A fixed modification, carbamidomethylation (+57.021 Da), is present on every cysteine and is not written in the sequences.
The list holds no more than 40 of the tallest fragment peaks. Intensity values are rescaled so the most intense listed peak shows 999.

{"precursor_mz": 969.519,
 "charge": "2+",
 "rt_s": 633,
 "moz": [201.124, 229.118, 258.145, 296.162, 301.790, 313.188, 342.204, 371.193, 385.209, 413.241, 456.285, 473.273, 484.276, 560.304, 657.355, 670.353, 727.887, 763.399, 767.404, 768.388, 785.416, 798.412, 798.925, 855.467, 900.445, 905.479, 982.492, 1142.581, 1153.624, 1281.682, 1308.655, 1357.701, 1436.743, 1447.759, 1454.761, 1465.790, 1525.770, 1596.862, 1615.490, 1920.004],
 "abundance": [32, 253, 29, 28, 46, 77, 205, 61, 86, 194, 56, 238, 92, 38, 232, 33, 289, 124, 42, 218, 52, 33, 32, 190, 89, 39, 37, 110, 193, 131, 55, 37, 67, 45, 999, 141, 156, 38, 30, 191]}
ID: VELAAPSKNKDQPSPTQK, probability 99%
Chemical formula: C83H140N24O29; Intensity explained: 87%; Bond coverage: 11 of 17; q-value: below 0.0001; Order not shown by the fragments: V1-E2, S7-K8, N9-K10, P15-K18
Peak annotations: 201.124 -> a2, 229.118 -> b2, 258.145 -> y2-NH3, 313.188 -> PSK internal, 342.204 -> b3, 385.209 -> ELAA internal, 413.241 -> b4, 456.285 -> a5, 473.273 -> y4, 484.276 -> b5, 560.304 -> y5, 657.355 -> y6, 670.353 -> y12-H2O^2+, 727.887 -> y13^2+, 763.399 -> y14^2+, 767.404 -> y7-H2O, 768.388 -> y7-NH3, 785.416 -> y7, 798.925 -> y15^2+, 855.467 -> y16^2+, 900.445 -> y8, 1142.581 -> y10, 1153.624 -> b11, 1281.682 -> b12, 1357.701 -> y12, 1436.743 -> y13-H2O, 1447.759 -> b14-H2O, 1454.761 -> y13, 1465.790 -> b14, 1596.862 -> y15

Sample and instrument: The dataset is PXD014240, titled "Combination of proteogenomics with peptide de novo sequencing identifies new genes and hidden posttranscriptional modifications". Biological source: Sordaria macrospora. Sample conditions: strain: R19027 (wild type); genotype: wild type; genome: PRJNA391581; material: mycelium; time: 7 days; medium: BMM liquid medium; method: trypsin digestion, pH 8. Enzyme used for proteolysis: trypsin.